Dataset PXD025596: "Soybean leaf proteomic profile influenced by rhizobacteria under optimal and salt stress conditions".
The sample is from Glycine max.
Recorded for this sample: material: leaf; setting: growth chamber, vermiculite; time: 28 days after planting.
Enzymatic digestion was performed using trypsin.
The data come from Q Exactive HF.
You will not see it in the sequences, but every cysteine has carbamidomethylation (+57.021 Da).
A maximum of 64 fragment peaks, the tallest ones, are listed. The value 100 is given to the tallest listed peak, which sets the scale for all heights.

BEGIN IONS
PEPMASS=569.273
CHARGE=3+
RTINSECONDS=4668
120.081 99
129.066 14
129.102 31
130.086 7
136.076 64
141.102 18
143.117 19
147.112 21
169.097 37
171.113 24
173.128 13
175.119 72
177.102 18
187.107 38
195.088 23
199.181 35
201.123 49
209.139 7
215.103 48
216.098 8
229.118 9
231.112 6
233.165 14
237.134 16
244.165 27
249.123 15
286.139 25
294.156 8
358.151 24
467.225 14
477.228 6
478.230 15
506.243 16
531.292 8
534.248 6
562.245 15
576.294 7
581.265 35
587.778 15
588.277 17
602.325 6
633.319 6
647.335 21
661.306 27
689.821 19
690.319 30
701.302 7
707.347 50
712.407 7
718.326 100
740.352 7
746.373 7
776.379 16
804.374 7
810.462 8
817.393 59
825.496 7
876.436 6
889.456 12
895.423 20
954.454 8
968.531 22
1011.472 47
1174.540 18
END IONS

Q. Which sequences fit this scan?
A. VDIGFYGHVHNYER 99%

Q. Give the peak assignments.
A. y1 (175.119), y3 (467.225), y4 (581.265), y5 (718.326), y6 (817.393), y7 (954.454), y8 (1011.472), y8 2+ (506.243), y9 (1174.540), y9 2+ (587.778), y10 2+ (661.306), y11 2+ (689.821), b2 (215.103), y5-NH3 (701.302), a2 (187.107), int. IG-CO (143.117), int. IG (171.113), int. GH (195.088), int. DI-CO (201.123), int. HV-CO (209.139), int. DI (229.118), int. HV (237.134), int. DIG (286.139), int. GHV (294.156), int. YGH (358.151), imm(F) (120.081), imm(Y) (136.076), y9 2+ M+1 (588.277), y11 2+ M+1 (690.319)

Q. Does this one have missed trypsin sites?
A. None present.